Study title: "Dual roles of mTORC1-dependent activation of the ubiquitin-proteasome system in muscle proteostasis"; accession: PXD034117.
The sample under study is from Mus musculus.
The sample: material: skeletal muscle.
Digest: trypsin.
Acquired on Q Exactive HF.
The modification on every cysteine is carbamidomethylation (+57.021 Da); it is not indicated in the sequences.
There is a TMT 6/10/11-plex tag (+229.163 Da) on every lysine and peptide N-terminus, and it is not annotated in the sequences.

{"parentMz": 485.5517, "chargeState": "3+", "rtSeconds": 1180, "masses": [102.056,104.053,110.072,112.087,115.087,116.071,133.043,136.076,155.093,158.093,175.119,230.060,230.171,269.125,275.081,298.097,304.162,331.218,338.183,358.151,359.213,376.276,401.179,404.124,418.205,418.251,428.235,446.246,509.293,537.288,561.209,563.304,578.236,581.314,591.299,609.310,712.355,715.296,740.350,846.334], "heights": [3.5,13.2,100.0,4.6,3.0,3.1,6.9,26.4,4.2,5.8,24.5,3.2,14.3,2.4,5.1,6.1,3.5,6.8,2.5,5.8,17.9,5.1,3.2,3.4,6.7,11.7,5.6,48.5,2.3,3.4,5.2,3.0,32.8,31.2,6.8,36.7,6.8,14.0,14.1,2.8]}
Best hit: ESYMHCNER, probability 99%
Calculated mass: 1453.6281 Da
Share of listed intensity explained: 94%
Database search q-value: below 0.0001
Protein: Nebulin-related-anchoring protein (Nrap, Q80XB4)
Residues: 1467-1475
Protein's organism: Mus musculus
Observed mass: 1453.633 Da
Annotated peaks: 175.119 [y1] | 304.162 [y2] | 418.205 [y3] | 578.236 [y4] | 715.296 [y5] | 358.151 [y5^2] | 846.334 [y6] | 359.213 [b1] | 446.246 [b2] | 609.310 [b3] | 740.350 [b4] | 158.093 [y1-NH3] | 401.179 [y3-NH3] | 561.209 [y4-NH3] | 428.235 [b2-H2O] | 591.299 [b3-H2O] | 331.218 [a1] | 418.251 [a2] | 581.314 [a3] | 712.355 [a4] | 275.081 [internal CN] | 298.097 [internal HC] | 404.124 [internal CNE] | 102.056 [immonium E] | 104.053 [immonium M] | 110.072 [immonium H] | 112.087 [immonium R-NH3] | 133.043 [immonium C(cam)] | 136.076 [immonium Y] | 230.171 [whole tag]